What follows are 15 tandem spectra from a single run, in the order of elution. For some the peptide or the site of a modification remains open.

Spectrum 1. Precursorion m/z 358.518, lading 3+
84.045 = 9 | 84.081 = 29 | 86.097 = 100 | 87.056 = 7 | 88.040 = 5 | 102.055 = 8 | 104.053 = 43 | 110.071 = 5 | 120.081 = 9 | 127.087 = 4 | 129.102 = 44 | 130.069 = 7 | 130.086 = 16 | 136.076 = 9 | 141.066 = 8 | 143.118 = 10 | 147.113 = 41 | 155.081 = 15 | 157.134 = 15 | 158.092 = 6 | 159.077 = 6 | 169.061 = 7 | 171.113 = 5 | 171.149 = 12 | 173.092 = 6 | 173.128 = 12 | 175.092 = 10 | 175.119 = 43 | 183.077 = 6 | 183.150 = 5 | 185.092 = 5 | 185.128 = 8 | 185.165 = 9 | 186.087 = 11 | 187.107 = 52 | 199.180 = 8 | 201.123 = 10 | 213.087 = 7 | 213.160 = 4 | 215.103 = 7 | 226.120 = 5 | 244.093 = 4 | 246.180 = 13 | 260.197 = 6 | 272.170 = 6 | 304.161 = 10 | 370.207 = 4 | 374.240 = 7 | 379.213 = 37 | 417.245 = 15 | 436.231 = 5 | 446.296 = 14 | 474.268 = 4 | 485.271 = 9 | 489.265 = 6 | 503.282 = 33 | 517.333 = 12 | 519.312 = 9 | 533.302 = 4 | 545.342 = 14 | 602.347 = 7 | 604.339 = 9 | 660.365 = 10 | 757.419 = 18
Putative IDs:
  MANPDKIER (almost certain, 99%)
Modified residues: none
Molecular formula: C44H76N14O15S
Share of listed intensity explained: 42%
Bonds covered: 7 of 8
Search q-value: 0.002
Cleavage: one end was not made by the enzyme
Order taken from the database: M1-A2
Peak annotations: 86.097 = imm L/I; 104.053 = imm M; 175.119 = y1; 379.213 = y6^2; 84.081 = imm K-NH3; 757.419 = y6; 417.245 = y3; 545.342 = y4; 304.161 = y2; 660.365 = y5; 175.092 = a2; 84.045 = imm E-H2O; 102.055 = imm E; 87.056 = imm N; 158.092 = y1-NH3; 88.040 = imm D; 436.231 = y7^2; 370.207 = y6-H2O^2

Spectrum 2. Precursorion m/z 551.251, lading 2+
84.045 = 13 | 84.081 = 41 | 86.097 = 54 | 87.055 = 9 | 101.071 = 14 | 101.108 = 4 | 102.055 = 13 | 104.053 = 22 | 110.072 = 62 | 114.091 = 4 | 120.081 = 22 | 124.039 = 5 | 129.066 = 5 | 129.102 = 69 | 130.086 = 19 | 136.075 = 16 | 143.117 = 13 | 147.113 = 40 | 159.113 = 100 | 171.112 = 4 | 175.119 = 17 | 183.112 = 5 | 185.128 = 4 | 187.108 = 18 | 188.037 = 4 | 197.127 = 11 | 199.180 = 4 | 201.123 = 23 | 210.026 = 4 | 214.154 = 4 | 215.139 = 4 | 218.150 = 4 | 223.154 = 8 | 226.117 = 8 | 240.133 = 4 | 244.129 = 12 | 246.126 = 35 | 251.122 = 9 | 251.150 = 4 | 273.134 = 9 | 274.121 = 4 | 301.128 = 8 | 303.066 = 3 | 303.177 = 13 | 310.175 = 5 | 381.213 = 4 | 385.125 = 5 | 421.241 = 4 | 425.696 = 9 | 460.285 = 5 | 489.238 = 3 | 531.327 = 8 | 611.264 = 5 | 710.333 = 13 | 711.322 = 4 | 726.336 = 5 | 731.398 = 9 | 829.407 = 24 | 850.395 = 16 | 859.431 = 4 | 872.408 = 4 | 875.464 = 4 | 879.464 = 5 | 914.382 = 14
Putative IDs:
  SVGM(+15.99)VDDAYK as its M+1 isotope (almost certain, 99%)
Modified residues: oxidation on M4
Molecular formula: C46H73N11O18S
Share of listed intensity explained: 45%
Bonds covered: 7 of 9
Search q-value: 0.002
Order taken from the database: S1-V2
Peak annotations: 159.113 = a2; 129.102 = y1-H2O; 84.081 = imm K-NH3; 147.113 = y1; 104.053 = imm M; 130.086 = y1-NH3; 187.108 = b2; 136.075 = imm Y; 850.395 = y8-CH4SO; 914.382 = y8; 710.333 = y6; 244.129 = b3; 226.117 = b3-H2O; 611.264 = y5; 310.175 = y2; 101.108 = imm K; 381.213 = y3

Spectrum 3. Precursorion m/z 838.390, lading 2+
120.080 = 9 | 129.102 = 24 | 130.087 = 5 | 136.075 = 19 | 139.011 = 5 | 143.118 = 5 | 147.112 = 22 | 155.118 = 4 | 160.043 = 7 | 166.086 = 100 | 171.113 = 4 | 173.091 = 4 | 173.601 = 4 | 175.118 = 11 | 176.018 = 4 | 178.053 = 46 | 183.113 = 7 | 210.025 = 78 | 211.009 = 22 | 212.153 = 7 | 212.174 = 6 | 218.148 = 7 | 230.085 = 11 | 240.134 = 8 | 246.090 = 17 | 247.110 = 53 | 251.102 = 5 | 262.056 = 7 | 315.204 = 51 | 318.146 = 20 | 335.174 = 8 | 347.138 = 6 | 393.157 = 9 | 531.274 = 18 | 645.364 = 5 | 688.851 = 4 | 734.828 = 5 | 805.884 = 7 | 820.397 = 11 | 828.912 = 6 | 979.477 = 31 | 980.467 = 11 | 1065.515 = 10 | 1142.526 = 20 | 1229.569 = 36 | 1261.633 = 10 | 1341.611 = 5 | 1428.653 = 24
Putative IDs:
  VM(+15.99)AQSYGYDISEPAK as its M+1 isotope (almost certain, 99%)
Modified residues: oxidation on M2
Molecular formula: C73H111N17O26S
Share of listed intensity explained: 44%
Bonds covered: 9 of 14
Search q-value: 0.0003
Order taken from the database: V1-M2, G7-I10, S11-E12
Peak annotations: 247.110 = b2; 315.204 = y3; 1229.569 = y11; 979.477 = y9; 1428.653 = y13; 129.102 = y1-H2O; 147.112 = y1; 1142.526 = y10; 318.146 = b3; 136.075 = imm Y; 531.274 = y5; 805.884 = precursor-CH4SO^2; 183.113 = b2-CH4SO; 218.148 = y2; 347.138 = internal-M(+15.99)AQ; 130.087 = y1-NH3

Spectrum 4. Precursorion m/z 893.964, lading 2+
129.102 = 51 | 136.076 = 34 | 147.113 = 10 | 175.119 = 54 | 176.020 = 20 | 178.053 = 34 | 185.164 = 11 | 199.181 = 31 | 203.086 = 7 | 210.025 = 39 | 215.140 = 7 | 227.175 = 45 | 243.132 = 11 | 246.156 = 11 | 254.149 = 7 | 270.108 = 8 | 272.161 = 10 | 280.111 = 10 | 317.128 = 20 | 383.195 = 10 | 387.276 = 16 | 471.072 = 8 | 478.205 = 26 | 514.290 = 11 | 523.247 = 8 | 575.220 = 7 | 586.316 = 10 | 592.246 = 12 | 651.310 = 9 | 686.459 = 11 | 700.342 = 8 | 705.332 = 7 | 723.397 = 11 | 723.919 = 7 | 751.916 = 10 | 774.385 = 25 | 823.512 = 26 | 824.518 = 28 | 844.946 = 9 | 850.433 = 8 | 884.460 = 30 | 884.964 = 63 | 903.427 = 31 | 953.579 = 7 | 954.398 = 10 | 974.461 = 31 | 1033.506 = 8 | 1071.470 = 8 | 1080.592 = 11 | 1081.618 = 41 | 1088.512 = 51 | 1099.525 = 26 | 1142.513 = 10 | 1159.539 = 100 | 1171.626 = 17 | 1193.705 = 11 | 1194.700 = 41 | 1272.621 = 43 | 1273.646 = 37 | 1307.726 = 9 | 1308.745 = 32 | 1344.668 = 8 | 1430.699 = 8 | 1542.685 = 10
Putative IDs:
  LLESAIANAENNNGLSR as its M+1 isotope (almost certain, 99%)
Modified residues: none
Molecular formula: C73H124N24O28
Share of listed intensity explained: 42%
Bonds covered: 9 of 16
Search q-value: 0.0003
Order taken from the database: S4-A5, N11-S16
Peak annotations: 1159.539 = y11; 884.964 = precursor-H2O^2 13C; 175.119 = y1; 1088.512 = y10; 227.175 = b2; 1272.621 = y12; 199.181 = a2; 974.461 = y9; 903.427 = y8; 884.460 = precursor-H2O^2; 774.385 = y7; 514.290 = b5; 272.161 = internal-SAI; 1142.513 = y11-NH3; 1430.699 = y14; 1071.470 = y10-NH3; 254.149 = internal-SAI-H2O

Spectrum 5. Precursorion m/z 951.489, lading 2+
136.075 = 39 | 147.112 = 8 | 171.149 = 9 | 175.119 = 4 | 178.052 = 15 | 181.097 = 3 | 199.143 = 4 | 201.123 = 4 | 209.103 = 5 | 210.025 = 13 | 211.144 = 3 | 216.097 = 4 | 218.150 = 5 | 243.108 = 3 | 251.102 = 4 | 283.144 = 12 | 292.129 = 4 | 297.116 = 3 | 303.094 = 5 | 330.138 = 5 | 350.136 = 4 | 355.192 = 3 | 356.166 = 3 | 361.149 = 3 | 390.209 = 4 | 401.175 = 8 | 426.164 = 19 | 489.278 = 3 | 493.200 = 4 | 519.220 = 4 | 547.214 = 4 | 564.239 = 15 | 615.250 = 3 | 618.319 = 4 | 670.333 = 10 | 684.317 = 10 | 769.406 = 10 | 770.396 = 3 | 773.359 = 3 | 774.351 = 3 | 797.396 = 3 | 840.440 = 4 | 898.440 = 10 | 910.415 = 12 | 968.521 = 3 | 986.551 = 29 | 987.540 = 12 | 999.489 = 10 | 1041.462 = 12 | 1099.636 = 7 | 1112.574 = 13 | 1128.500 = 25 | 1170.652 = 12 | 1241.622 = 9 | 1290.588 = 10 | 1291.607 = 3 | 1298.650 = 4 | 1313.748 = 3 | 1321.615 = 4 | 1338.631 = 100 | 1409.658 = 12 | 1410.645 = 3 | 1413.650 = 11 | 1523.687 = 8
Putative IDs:
  YFDYAAALPEKTDVVAK as its M+1 isotope (more likely than not, 65%)
Peak annotations: 136.075 = imm Y; 986.551 = y9; 426.164 = b3; 1170.652 = y11; 283.144 = a2; 147.112 = y1; 1099.636 = y10; 218.150 = y2; 350.136 = internal-DYA; 201.123 = y2-NH3

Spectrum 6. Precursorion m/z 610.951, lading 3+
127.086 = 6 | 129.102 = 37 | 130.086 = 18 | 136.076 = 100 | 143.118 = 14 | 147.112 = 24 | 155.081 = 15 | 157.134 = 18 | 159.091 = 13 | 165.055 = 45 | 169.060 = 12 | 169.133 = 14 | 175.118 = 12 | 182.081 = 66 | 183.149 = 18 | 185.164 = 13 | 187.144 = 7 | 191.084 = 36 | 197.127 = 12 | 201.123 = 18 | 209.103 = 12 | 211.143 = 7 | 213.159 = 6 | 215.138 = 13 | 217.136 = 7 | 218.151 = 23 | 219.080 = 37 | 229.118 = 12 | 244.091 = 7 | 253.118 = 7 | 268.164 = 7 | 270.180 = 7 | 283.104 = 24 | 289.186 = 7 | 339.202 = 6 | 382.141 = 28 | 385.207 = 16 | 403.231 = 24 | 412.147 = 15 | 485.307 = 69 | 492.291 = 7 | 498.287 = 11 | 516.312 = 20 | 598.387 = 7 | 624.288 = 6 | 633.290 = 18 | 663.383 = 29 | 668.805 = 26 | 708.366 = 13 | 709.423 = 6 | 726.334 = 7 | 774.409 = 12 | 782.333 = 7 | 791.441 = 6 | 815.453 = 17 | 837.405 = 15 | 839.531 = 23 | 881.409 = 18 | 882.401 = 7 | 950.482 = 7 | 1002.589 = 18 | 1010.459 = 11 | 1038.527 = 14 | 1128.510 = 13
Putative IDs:
  LVAHTGMDAMTHAIEAY (more likely than not, 75%)
Peak annotations: 136.076 = imm Y; 182.081 = y1; 668.805 = b13^2; 633.290 = b12^2; 385.207 = internal-AIEA; 185.164 = a2; 1128.510 = b11; 253.118 = y2; 213.159 = b2; 624.288 = b12-H2O^2

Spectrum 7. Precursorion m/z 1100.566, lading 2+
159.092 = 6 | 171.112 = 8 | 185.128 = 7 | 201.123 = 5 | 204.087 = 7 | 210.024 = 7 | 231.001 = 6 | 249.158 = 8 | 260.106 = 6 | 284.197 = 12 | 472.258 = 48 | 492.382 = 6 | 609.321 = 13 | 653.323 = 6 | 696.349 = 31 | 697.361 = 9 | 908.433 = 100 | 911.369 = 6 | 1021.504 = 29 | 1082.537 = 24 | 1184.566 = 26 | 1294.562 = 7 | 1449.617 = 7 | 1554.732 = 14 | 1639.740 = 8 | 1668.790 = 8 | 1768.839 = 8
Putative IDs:
  GIIFTGGPNSAYLPDSPTYTK as its M+1 isotope (about even, 55%)
  GIIFTGGPN(+0.98)SAYLPDSPTYTK (less likely, 35%)
Peak annotations for the first candidate: 908.433 = y8; 696.349 = y6; 1021.504 = y9; 1184.566 = y10; 609.321 = y5; 284.197 = b3; 171.112 = b2; 1768.839 = y17

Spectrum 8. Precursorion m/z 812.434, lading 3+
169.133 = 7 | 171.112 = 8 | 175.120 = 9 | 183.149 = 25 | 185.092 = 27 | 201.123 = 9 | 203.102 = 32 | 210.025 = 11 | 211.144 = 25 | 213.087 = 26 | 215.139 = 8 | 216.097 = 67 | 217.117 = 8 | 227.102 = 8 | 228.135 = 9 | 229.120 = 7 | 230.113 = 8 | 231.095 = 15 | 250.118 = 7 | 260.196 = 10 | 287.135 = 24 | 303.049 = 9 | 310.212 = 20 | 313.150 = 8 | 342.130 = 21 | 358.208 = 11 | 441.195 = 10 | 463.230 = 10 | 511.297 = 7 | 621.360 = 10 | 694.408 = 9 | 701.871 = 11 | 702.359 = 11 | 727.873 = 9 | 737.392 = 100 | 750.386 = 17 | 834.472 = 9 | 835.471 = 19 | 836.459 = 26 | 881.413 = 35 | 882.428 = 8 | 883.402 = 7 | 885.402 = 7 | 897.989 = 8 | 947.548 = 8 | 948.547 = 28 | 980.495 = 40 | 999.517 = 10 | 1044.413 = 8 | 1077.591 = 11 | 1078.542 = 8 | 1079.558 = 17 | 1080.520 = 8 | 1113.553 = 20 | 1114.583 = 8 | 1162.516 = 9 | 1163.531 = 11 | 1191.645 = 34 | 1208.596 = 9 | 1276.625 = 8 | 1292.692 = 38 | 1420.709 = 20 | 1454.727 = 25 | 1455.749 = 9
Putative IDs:
  TNAPIVVGLDPMLNYVPEHVQK as its M+1 isotope (highly likely, 90%)
Modified residues: none
Molecular formula: C110H176N28O32S
Share of listed intensity explained: 27%
Bonds covered: 8 of 21
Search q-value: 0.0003
Order taken from the database: T1-N2, P4-D10, M12-N14, P17-E18, H19-K22
Peak annotations: 737.392 = y6; 216.097 = b2; 836.459 = y7; 287.135 = b3; 310.212 = internal-PIV; 1077.591 = b11; 463.230 = internal-VPEH; 999.517 = y8; 727.873 = y12^2; 511.297 = y4

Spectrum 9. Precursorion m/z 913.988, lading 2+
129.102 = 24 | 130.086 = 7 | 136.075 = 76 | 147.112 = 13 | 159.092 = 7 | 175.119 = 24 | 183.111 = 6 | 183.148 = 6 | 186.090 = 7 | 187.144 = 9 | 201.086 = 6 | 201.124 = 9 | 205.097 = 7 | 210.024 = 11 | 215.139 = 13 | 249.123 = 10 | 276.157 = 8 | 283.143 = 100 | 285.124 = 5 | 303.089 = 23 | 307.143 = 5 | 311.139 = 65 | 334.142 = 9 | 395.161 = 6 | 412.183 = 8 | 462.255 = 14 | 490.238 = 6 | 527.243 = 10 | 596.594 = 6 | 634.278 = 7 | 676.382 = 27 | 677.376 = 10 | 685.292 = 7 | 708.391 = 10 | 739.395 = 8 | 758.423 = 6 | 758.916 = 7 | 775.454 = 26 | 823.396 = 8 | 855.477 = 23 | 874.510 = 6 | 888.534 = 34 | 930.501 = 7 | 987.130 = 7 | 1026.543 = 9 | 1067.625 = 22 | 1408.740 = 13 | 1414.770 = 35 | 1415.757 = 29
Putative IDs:
  YFTPDTNVIVTLSVEK as its M+1 isotope (highly likely, 90%)
  YFTPDTN(+0.98)VIVTLSVEK (less likely, 5%)
Modified residues: none
Molecular formula: C84H132N18O27
Share of listed intensity explained: 62%
Bonds covered: 8 of 15
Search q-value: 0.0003
Order taken from the database: Y1-F2, P4-V8, T11-L12, S13-V14
Peak annotations for the first candidate: 283.143 = a2; 136.075 = imm Y; 311.139 = b2; 1414.770 = y13; 888.534 = y8; 676.382 = y6; 775.454 = y7; 129.102 = y1-H2O; 462.255 = y4; 147.112 = y1; 215.139 = internal-TL; 527.243 = internal-PDTNV; 249.123 = internal-FT; 187.144 = internal-TL-CO; 201.124 = internal-VT; 412.183 = b3; 276.157 = y2; 130.086 = y1-NH3; 183.111 = internal-VT-H2O; 758.423 = y14^2

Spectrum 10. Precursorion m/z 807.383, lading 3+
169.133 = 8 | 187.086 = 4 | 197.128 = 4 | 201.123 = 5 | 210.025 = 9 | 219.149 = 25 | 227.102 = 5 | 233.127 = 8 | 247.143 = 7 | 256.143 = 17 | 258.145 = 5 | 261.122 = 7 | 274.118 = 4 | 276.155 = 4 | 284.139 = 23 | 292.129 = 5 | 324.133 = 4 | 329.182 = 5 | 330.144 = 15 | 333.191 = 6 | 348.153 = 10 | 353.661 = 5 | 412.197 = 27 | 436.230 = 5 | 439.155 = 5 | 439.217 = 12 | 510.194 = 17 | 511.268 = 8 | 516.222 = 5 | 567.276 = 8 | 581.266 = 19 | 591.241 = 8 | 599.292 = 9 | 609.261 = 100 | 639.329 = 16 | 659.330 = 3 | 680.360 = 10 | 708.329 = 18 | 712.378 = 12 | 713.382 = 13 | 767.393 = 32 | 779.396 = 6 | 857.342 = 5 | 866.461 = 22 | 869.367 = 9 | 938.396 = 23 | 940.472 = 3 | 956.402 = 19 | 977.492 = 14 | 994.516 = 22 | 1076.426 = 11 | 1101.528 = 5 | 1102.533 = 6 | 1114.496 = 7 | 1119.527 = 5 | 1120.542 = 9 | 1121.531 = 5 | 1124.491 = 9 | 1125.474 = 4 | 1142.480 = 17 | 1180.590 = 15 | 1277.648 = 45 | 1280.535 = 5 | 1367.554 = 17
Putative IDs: none found

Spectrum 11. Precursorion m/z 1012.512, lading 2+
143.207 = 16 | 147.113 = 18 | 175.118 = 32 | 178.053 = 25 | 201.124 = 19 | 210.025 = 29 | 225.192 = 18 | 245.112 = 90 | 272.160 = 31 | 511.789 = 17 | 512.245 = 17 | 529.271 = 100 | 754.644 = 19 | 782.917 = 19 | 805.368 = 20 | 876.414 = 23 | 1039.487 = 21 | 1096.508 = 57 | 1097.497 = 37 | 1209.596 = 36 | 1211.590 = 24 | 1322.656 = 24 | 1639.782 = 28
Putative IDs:
  TGIINSDILGYAFEPEQR as its M+1 isotope (highly likely, 95%)
Modified residues: none
Molecular formula: C90H139N23O30
Share of listed intensity explained: 50%
Bonds covered: 9 of 17
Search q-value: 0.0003
Order taken from the database: T1-I3, I4-D7, F13-E14, P15-Q17
Peak annotations: 529.271 = y4; 1096.508 = y9; 1209.596 = y10; 175.118 = y1; 272.160 = b3; 1322.656 = y11; 876.414 = y7; 1039.487 = y8; 805.368 = y6; 512.245 = y4-NH3

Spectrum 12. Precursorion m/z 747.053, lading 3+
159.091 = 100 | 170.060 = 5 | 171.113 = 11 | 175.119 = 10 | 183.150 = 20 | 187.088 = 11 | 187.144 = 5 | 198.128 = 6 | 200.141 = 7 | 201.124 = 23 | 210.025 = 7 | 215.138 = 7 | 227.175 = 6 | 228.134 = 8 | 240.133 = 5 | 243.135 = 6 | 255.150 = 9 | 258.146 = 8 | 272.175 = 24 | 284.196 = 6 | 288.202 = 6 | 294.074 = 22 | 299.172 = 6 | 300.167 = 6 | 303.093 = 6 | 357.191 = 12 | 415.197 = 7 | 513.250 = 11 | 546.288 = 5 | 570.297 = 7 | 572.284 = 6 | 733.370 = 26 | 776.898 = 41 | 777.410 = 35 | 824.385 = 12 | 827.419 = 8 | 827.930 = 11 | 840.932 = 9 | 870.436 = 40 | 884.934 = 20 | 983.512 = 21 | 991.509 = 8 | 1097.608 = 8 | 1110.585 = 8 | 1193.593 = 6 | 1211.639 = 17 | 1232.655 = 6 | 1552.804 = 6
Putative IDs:
  AVWLDTPMIDLLHGEGTIEK as its M+1 isotope (highly likely, 90%)
Modified residues: none
Molecular formula: C101H160N24O31S
Share of listed intensity explained: 58%
Bonds covered: 9 of 19
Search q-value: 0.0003
Order taken from the database: A1-V2, P7-I9, D10-L11, G14-K20
Peak annotations: 159.091 = imm W; 776.898 = y14^2; 870.436 = y8; 733.370 = y7; 272.175 = internal-WL-CO; 983.512 = y9; 884.934 = y16^2; 1211.639 = y11; 357.191 = b3; 171.113 = b2; 827.419 = y15^2; 258.146 = y2-H2O; 415.197 = internal-WLD; 570.297 = internal-PMIDL; 215.138 = internal-TI; 300.167 = internal-WL; 243.135 = internal-IE; 1552.804 = y14; 1193.593 = y11-H2O; 227.175 = internal-LL; 187.144 = internal-TI-CO

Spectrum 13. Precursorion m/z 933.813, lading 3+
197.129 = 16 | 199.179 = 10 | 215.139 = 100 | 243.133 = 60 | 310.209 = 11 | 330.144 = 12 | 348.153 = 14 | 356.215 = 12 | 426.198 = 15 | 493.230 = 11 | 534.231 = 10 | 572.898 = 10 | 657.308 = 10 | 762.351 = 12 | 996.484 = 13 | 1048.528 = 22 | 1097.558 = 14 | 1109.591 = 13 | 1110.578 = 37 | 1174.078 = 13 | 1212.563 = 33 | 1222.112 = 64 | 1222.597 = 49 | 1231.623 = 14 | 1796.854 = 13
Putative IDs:
  EIIPSYWIDLDKIDTFSDTNTAIK as its M+1 isotope (highly likely, 90%)
Modified residues: none
Molecular formula: C128H196N28O42
Share of listed intensity explained: 60%
Bonds covered: 6 of 23
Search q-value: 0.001
Order taken from the database: E1-I2, P4-Y6, W7-I13, F16-K24
Peak annotations: 215.139 = a2; 1222.112 = y21^2; 243.133 = b2; 1212.563 = y11; 1048.528 = y18^2; 348.153 = internal-PSY; 1097.558 = y10; 996.484 = y9; 330.144 = internal-PSY-H2O; 356.215 = b3; 534.231 = internal-PSYW

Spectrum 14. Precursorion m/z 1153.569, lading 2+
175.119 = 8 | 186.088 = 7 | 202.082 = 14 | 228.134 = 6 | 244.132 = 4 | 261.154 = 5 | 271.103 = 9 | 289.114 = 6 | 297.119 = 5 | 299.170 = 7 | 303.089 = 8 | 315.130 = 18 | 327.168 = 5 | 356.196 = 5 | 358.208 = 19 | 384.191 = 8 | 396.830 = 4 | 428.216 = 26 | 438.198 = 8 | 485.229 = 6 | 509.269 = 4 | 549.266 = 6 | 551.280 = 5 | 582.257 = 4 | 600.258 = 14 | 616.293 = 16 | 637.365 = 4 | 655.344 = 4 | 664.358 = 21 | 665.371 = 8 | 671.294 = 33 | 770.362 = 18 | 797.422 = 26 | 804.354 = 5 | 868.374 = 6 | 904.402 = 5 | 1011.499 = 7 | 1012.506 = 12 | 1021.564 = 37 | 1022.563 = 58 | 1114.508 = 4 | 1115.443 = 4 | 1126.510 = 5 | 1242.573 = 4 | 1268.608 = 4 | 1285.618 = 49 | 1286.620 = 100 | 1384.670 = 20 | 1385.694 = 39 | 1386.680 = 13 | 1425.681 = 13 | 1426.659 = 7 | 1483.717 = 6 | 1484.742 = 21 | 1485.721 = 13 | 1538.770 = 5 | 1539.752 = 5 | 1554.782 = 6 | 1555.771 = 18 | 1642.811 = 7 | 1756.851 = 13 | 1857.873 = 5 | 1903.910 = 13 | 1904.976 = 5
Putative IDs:
  SNSIFN(+0.98)SAVVPFEDGYVGVFR as its M+1 isotope (highly likely, 90%)
Modified residues: deamidation on N6
Molecular formula: C106H153N25O33
Share of listed intensity explained: 34%
Bonds covered: 9 of 20
Order taken from the database: S1-N2, N6-S7, A8-V9, P11-D14, G15-F20
Peak annotations: 1286.620 = y11 13C; 1285.618 = y11; 797.422 = y7; 1384.670 = y12; 202.082 = b2; 1756.851 = y16; 1903.910 = y17; 271.103 = b3-H2O; 175.119 = y1; 384.191 = b4-H2O; 289.114 = b3; 549.266 = b5; 1554.782 = y14; 804.354 = b8-H2O; 904.402 = b9-NH3; 1268.608 = y11-NH3

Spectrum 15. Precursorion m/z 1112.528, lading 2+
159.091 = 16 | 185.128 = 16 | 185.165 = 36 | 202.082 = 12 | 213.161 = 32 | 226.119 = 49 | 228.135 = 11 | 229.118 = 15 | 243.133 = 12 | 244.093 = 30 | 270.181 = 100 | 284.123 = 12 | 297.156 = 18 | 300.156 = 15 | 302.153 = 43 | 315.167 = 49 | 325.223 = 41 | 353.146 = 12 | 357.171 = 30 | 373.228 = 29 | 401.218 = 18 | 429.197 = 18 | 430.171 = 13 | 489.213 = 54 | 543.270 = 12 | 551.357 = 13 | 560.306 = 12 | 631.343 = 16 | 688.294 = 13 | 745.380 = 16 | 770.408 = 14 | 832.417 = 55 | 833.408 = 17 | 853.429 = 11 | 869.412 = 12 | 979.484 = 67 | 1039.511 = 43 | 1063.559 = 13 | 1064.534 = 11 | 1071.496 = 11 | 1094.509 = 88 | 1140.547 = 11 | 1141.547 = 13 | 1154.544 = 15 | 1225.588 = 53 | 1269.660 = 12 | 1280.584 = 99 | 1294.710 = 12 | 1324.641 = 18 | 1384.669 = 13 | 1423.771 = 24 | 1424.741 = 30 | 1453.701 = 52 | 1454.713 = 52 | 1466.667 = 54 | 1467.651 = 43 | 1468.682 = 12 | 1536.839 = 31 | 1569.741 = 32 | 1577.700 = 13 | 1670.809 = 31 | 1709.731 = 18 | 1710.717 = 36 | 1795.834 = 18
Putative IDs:
  VLGMIDQWWDFSNANDAIK as its M+1 isotope (more likely than not, 80%)
  VLGMIDQ(+0.98)WWDFSNANDAIK (less likely, 20%)
Peak annotations for the first candidate: 270.181 = b3; 1280.584 = y11; 1094.509 = y10; 979.484 = y9; 832.417 = y8; 1466.667 = y12; 302.153 = internal-LGM; 185.165 = a2; 213.161 = b2; 373.228 = a4; 1709.731 = y14; 401.218 = b4; 745.380 = y7; 159.091 = imm W; 631.343 = y6; 300.156 = internal-DAI; 430.171 = internal-DQW; 1577.700 = y13-NH3; 543.270 = y5-NH3; 560.306 = y5

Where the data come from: The proteins had been digested by trypsin. Acquisition was done on Q Exactive HF.